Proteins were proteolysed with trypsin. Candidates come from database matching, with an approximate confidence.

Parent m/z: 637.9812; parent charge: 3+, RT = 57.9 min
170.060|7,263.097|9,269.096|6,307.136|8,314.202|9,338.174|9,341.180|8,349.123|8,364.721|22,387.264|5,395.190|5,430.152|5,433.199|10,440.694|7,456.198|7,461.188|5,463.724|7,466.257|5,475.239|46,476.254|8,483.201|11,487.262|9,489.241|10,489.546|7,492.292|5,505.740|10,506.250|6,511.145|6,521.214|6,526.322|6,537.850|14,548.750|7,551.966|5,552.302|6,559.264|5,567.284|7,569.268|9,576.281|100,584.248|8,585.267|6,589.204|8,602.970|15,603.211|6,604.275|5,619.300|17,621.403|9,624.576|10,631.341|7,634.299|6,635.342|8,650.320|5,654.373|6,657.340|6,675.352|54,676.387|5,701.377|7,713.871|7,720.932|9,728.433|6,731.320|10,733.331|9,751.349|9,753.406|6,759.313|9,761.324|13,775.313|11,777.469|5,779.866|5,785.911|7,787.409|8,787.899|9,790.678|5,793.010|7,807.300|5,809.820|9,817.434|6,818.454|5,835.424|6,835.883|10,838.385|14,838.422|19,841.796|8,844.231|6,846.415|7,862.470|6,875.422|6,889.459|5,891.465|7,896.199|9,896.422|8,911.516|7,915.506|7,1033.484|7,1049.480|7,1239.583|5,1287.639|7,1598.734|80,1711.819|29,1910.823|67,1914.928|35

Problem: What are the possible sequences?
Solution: {"SLLPKDYPC(cam)YVTGWGR": 0.99}

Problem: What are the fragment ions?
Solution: {"475.239": "y4", "576.281": "y5", "675.352": "y6", "838.422": "y7", "751.349": "y12 2+", "1598.734": "y13", "1711.819": "y14", "314.202": "b3", "654.373": "b6", "817.434": "b7", "619.300": "b10 2+", "559.264": "y5-NH3", "657.340": "y6-H2O", "341.180": "PKD internal", "761.324": "PKDYPC(cam) internal"}

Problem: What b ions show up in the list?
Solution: b3, b6, b7 and b10.